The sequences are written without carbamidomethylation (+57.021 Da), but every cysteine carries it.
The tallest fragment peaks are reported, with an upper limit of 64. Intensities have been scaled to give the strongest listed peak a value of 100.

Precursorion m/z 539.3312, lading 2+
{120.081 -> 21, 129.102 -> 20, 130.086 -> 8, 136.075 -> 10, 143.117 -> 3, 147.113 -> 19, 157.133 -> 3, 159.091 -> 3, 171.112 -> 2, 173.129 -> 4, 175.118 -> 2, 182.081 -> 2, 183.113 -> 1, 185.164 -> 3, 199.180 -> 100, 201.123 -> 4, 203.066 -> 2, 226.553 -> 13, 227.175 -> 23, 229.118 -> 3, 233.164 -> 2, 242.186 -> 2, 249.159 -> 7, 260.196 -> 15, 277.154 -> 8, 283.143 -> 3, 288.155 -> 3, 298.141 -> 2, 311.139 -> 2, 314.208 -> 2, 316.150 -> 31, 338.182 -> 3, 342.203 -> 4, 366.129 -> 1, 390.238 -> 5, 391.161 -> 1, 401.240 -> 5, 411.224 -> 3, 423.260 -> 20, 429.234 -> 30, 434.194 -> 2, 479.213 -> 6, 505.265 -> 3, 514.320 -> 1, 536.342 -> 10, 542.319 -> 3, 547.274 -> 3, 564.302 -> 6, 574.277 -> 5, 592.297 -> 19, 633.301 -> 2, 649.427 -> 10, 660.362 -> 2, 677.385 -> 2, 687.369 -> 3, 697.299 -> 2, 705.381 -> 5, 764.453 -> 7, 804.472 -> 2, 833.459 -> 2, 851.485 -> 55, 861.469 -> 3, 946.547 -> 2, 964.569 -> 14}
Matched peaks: y1 at 147.113, y2 at 260.196, y3 at 423.260, y4 at 536.342, y5 at 649.427, y6 at 764.453, y7 at 851.485, y8 at 964.569, b2 at 227.175, b3 at 314.208, b4 at 429.234, b5 at 542.319, y1-H2O at 129.102, y1-NH3 at 130.086, y2-H2O at 242.186, b4-H2O at 411.224, a2 at 199.180, a4 at 401.240, a5 at 514.320, int(LS-CO) at 173.129, int(LS-H2O) at 183.113, int(LS) at 201.123, int(SD) at 203.066, int(DI) at 229.118, int(LY-CO) at 249.159, int(LY) at 277.154, int(LSD-H2O) at 298.141, int(LSD) at 316.150, int(DIL) at 342.203, int(ILY) at 390.238, int(DILY) at 505.265, imm Y at 136.075
Candidate peptides:
  LLSDILYIK, probability 50%
  LISDILYIK, probability 50%

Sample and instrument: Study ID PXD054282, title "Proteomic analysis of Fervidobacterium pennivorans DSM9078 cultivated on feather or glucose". In terms of species, the sample is from Fervidobacterium pennivorans DSM 9078. Conditions of this sample: strain: DSM 9078; genome: CP003260. Digested with trypsin. Measurements were performed with Orbitrap Exploris 480 as the instrument.